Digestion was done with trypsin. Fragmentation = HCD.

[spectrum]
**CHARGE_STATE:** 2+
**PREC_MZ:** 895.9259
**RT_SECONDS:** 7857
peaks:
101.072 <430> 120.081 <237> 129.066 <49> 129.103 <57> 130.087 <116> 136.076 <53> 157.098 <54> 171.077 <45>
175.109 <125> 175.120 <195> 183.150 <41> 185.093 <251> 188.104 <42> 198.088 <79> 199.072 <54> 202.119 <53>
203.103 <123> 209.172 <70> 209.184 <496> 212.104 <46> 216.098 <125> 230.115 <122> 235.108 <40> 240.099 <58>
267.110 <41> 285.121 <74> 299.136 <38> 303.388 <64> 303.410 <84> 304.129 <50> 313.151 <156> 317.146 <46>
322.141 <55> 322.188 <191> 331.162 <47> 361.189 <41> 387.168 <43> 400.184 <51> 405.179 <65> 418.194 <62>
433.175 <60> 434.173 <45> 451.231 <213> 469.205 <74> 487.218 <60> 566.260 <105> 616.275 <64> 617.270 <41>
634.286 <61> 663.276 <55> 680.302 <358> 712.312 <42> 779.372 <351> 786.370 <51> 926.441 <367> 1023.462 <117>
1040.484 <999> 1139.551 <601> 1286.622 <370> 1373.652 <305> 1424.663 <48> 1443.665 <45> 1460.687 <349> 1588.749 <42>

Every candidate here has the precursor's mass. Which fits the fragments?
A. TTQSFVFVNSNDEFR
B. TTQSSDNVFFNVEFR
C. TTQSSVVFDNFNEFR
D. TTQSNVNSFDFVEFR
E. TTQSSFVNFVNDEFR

Best fit: E

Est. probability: 0.99
Peaks accounted for: {"101.072": "immonium Q", "120.081": "immonium F", "175.109": "a2", "175.120": "y1", "185.093": "b2-18", "188.104": "internal QS-28", "198.088": "internal QS-18", "202.119": "internal TQ-28", "203.103": "b2", "212.104": "internal TQ-18", "216.098": "internal QS", "230.115": "internal TQ", "235.108": "internal SF", "299.136": "internal TQS-18", "304.129": "internal SSF-18", "313.151": "b3-18", "317.146": "internal TQS", "322.141": "internal SSF", "322.188": "y2", "331.162": "b3", "361.189": "internal FVN", "400.184": "b4-18", "418.194": "b4", "451.231": "y3", "487.218": "b5-18", "566.260": "y4", "634.286": "b6-18", "663.276": "y5-17", "680.302": "y5", "779.372": "y6", "786.370": "y13-17^2", "926.441": "y7", "1023.462": "y8-17", "1040.484": "y8", "1139.551": "y9", "1286.622": "y10", "1373.652": "y11", "1443.665": "y12-17", "1460.687": "y12", "1588.749": "y13"}